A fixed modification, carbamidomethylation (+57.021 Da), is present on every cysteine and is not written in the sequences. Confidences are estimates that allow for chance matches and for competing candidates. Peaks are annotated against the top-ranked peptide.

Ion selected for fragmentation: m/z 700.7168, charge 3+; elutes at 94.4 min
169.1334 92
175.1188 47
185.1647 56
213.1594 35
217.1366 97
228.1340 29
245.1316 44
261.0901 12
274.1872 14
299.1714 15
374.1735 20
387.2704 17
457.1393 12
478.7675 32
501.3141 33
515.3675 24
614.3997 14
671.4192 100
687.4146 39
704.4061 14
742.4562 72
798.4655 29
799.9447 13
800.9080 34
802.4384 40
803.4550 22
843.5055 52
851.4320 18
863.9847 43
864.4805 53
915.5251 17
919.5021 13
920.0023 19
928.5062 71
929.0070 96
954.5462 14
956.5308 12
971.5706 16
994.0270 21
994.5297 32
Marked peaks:
- 515.3675: y4
- 687.4146: y6
- 802.4384: y7
- 915.5251: y8
- 798.4655: y15++
- 863.9847: y16++
- 928.5062: y17++
- 994.0270: y18++
- 245.1316: b2
- 374.1735: b3
- 919.5021: y17-H2O++
- 217.1366: a2
- 864.4805: y16++ iso1
- 920.0023: y17-H2O++ iso1
- 929.0070: y17++ iso1
- 994.5297: y18++ iso1
Interpretation: LMEMGGRPVTLLDGDIVRK
Probability: 90%
Mods: none; Precursor error: +2.6 ppm; Explained intensity: 46%; From protein: Adenylyl-sulfate kinase (sat, Q5LV02); Location: 417-435; Species: Ruegeria pomeroyi; Precursor neutral mass: 2099.129 Da

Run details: The study covers Alteromonas macleodii and Ruegeria pomeroyi DSS-3. The sample: strain: DSS-3; material: cells; medium: acetate. Proteins were cut into peptides with trypsin. Instrument used: Orbitrap Fusion.